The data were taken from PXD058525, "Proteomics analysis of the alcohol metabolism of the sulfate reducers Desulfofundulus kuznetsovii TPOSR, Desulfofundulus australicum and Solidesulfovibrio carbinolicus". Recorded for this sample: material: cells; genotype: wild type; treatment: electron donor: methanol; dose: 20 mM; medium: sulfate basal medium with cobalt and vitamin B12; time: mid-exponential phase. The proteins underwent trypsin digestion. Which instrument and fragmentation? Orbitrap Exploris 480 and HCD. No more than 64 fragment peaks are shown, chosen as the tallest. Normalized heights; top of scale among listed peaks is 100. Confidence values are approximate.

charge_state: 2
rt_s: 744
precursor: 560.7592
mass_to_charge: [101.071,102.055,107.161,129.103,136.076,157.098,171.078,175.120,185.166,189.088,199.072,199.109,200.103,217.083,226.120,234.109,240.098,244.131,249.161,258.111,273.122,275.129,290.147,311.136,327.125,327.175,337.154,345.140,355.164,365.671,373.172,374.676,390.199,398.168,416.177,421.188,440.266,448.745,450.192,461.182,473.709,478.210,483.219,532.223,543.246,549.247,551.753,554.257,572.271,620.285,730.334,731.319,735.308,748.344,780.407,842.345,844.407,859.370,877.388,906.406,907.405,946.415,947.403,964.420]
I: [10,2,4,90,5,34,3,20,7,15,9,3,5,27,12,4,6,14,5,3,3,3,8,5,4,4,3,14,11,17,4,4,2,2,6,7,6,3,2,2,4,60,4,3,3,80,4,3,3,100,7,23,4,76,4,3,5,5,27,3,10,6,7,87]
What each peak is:
mz,ion
175.120,y1 +R
290.147,y2 +D
421.188,y3 +M
478.210,y4 +G
549.247,y5 +A
275.129,y5²⁺
620.285,y6 +A
748.344,y7 +Q
374.676,y7²⁺
877.388,y8 +E
964.420,y9 +S
157.098,b2 +GV
244.131,b3 +S
373.172,b4 +E
572.271,b6 +QA
273.122,y2-NH3
461.182,y4-NH3
532.223,y5-NH3
730.334,y7-H2O
731.319,y7-NH3
365.671,y7-H2O²⁺
859.370,y8-H2O
946.415,y9-H2O
473.709,y9-H2O²⁺
226.120,b3-H2O
355.164,b4-H2O
483.219,b5-H2O
554.257,b6-H2O
129.103,a2
551.753,parent-H2O²⁺
189.088,int(SE-CO)
199.072,int(SE-H2O)
200.103,int(QA)
217.083,int(SE)
240.098,int(EQ-H2O)
258.111,int(EQ)
345.140,int(SEQ)
416.177,int(SEQA)
101.071,immonium Q
102.055,immonium E
Leading candidate: GVSEQAAGMDR [0.99]
Elemental formula: C43H73N15O18S
Calculated mass: 1119.4979 Da
Precursor error: +5.3 ppm
Backbone bonds with an ion: 9 of 10
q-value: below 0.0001
Protein match: Uridylate kinase (pyrH, A0A4P6HH07)
Location: 60-70
Order not shown by the fragments: G1-V2